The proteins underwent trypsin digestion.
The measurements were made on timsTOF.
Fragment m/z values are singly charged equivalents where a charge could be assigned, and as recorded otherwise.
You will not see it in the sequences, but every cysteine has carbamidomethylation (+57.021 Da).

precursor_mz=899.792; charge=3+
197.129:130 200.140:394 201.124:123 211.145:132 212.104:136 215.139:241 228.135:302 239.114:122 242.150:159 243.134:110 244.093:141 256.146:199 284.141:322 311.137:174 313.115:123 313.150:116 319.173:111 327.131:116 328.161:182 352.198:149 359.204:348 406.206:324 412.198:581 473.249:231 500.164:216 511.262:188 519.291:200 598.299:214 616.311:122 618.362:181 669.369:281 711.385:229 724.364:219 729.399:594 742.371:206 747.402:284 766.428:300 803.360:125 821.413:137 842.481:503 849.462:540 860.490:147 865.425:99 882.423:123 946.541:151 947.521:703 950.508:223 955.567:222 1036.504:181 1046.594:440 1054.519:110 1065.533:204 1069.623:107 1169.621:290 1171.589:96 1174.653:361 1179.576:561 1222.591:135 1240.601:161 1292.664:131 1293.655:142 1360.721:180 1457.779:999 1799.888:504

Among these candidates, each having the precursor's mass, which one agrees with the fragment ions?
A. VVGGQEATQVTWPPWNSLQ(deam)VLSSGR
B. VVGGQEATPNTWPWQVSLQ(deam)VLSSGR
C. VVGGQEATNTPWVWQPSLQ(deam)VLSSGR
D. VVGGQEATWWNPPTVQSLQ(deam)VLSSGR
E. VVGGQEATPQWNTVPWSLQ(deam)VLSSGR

(B)
Totals of matched b and y ions: 8 for A, 15 for B, 12 for C, 9 for D and 8 for E.

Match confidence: secure, 99%
Ions assigned:
313.150: internal TPN
319.173: y3
406.206: y4
412.198: internal PWQ
519.291: y5
598.299: internal PWQVS
618.362: y6
711.385: internal PWQVSL
724.364: b8-H2O
729.399: y13++
742.371: b8
747.402: y7
821.413: b9-H2O
842.481: y8-H2O
860.490: y8
947.521: y9
1036.504: b11-H2O
1046.594: y10
1054.519: b11
1174.653: y11
1222.591: b12-H2O
1240.601: b12
1360.721: y12
1457.779: y13